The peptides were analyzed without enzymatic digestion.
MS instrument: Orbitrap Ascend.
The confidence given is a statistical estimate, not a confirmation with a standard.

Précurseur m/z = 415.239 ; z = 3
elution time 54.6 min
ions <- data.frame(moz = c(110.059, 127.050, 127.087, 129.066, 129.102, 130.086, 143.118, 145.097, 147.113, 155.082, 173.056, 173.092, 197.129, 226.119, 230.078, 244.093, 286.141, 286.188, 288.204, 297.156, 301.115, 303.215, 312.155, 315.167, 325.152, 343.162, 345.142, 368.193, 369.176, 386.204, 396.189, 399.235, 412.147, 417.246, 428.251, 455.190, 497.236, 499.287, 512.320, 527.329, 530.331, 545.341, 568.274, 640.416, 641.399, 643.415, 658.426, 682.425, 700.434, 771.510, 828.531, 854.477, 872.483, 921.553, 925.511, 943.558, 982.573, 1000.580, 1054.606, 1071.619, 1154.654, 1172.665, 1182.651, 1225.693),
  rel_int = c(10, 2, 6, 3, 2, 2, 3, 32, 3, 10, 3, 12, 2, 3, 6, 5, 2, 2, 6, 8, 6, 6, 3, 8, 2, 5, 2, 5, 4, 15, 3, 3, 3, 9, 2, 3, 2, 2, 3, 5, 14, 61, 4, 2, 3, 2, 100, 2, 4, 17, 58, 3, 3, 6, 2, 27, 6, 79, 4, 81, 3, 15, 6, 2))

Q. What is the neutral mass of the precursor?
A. Multiplying (m/z − 1.00728) by 3 gives a neutral mass of 1242.695 Da.

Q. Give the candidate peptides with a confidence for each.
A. ATAGDGLIELRK
Confidence in the match: confident

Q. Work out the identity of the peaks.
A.
- internal-AG, 129.066
- y1-H2O, 129.102
- y1-NH3, 130.086
- a2, 145.097
- y1, 147.113
- b2-H2O, 155.082
- internal-GD, 173.056
- b2, 173.092
- b3-H2O, 226.119
- internal-GDG, 230.078
- internal-AGD, 244.093
- internal-DGL, 286.141
- y2-NH3, 286.188
- internal-AGDG, 301.115
- y2, 303.215
- internal-GDGL, 343.162
- internal-TAGD, 345.142
- internal-ELR, 399.235
- b6-H2O, 455.190
- internal-IELR, 512.320
- y4-H2O, 527.329
- y4, 545.341
- b7-H2O, 568.274
- y5-H2O, 640.416
- y5-NH3, 641.399
- y5, 658.426
- y6, 771.510
- y7, 828.531
- y8, 943.558
- y9-H2O, 982.573
- y9, 1000.580
- y10, 1071.619
- y11-H2O, 1154.654
- y11, 1172.665